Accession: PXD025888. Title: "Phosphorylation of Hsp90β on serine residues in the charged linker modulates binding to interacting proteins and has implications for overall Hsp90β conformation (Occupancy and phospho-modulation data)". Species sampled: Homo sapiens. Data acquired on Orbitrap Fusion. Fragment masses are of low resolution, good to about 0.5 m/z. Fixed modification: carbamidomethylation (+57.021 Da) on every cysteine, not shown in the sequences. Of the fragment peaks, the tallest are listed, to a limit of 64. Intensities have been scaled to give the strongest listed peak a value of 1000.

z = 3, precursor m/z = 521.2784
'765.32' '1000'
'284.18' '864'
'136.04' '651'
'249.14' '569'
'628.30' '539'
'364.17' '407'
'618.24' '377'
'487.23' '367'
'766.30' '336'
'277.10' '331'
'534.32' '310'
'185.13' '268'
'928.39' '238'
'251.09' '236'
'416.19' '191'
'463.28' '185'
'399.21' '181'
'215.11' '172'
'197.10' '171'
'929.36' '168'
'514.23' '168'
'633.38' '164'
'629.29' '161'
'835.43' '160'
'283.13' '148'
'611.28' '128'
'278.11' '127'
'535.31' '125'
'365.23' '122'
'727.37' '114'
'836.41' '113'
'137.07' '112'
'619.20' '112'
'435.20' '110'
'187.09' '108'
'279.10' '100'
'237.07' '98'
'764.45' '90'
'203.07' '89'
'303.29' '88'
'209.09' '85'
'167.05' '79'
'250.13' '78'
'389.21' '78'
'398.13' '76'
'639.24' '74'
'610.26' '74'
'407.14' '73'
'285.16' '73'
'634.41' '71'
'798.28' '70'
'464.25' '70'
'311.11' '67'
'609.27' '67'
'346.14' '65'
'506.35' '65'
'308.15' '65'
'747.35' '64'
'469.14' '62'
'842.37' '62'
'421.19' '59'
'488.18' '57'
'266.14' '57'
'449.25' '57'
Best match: LLHVAVSDVNDDVR(+10.01)
P(correct): 0.99
Also possible: n/a
Mods: a heavy SILAC label on R14
Error: -0.1 ppm
Bonds covered: 11 of 13
Source protein: 26S proteasome non-ATPase regulatory subunit 1 (PSMD1, Q99460)
Interpreted peaks:
167.05	y1-H2O
185.13	y1
209.09	b2-H2O
266.14	y2-H2O
284.18	y2
346.14	b3-H2O
364.17	b3
365.23	b3 13C
399.21	y3
463.28	b4
464.25	b4 13C
514.23	y4
534.32	b5
535.31	b5 13C
610.26	y5-H2O
611.28	y5-NH3
628.30	y5
629.29	y5 13C
633.38	b6
634.41	b6 13C
727.37	y6
835.43	b8
842.37	y7